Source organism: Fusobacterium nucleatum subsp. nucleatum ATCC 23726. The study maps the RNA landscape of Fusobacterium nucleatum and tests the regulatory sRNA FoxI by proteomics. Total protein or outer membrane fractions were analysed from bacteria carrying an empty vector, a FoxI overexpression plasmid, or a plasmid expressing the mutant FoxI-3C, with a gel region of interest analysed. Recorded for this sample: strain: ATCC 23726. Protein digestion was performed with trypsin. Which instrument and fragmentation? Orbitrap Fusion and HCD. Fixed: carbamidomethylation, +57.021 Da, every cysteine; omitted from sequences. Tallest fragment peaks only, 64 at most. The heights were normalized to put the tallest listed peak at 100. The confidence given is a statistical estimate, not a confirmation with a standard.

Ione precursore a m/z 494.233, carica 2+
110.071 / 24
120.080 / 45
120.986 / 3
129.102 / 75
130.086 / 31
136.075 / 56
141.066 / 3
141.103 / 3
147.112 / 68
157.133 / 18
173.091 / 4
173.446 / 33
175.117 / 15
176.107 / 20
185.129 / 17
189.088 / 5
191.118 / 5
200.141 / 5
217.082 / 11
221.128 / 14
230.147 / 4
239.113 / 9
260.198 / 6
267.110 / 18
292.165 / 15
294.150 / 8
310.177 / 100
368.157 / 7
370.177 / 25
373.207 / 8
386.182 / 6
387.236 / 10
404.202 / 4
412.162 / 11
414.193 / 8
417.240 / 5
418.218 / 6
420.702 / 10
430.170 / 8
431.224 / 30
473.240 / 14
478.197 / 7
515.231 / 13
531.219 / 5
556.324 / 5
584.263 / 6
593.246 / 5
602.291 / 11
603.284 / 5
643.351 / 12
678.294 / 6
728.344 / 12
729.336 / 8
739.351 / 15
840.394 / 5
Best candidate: FTHEYYK (high)
PTMs: none
Molecular formula: C48H62N10O13
Calculated monoisotopic mass: 986.4498 Da
Matched intensity: 64%
Cleavages seen: 6 of 6
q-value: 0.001
Source protein: Multifunctional fusion protein (msrB, D5RDT2)
Protein positions: 379-385
Taxon: Fusobacterium nucleatum
Observed mass: 986.451 Da
Termini: one end was not made by the enzyme
Residues whose order the peaks leave open: none
Matched peaks:
110.071: imm H
120.080: imm F
129.102: y1-H2O+
130.086: y1-NH3+
136.075: imm Y
147.112: y1+
221.128: a2+
267.110: int HE
292.165: y2-H2O+
310.177: y2+
368.157: int THE
370.177: y5++
386.182: b3+
420.702: y6++
473.240: y3+
515.231: b4+
584.263: y4-H2O+
602.291: y4+
678.294: b5+
739.351: y5+
840.394: y6+